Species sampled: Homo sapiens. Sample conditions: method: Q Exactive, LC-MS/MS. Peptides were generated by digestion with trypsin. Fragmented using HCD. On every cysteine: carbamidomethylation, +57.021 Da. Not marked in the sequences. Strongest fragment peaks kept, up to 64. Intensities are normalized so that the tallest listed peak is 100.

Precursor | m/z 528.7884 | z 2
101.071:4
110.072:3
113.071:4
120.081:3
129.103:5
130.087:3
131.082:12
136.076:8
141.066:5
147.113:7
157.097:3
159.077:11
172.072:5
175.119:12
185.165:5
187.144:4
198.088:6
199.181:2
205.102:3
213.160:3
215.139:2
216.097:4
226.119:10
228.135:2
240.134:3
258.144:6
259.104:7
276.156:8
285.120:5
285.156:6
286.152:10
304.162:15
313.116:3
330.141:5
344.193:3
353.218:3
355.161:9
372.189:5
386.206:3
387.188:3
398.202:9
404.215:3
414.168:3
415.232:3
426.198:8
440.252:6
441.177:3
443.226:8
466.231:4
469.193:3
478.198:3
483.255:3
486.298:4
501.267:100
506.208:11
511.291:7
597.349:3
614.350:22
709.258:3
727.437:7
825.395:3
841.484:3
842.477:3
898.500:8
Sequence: ASGNLIPQEK
Estimated probability: 99%
Next best: none found
PTMs: none; Elemental formula: C45H77N13O16; Calculated monoisotopic mass: 1055.5611 Da; Matched intensity: 66%; Bonds covered: 8 of 9; Order not fixed by the main ion series: A1-S2
Peak annotations:
y1 +K 147.113
y2 +E 276.156
y3 +Q 404.215
y4 +P 501.267
y5 +I 614.350
y6 +L 727.437
y7 +N 841.484
y8 +G 898.500
b2 +AS 159.077
b3 +G 216.097
b4 +N 330.141
b5 +L 443.226
y1-H2O 129.103
y1-NH3 130.087
y2-H2O 258.144
y3-H2O 386.206
y3-NH3 387.188
y4-H2O 483.255
b2-H2O 141.066
b3-H2O 198.088
b4-NH3 313.116
b5-NH3 426.198
a2 131.082
a5 415.232
internal GN 172.072
internal PQ 226.119
internal NL 228.135
internal SGN 259.104
internal GNL 285.156
internal PQE 355.161
internal SGNL 372.189
immonium Q 101.071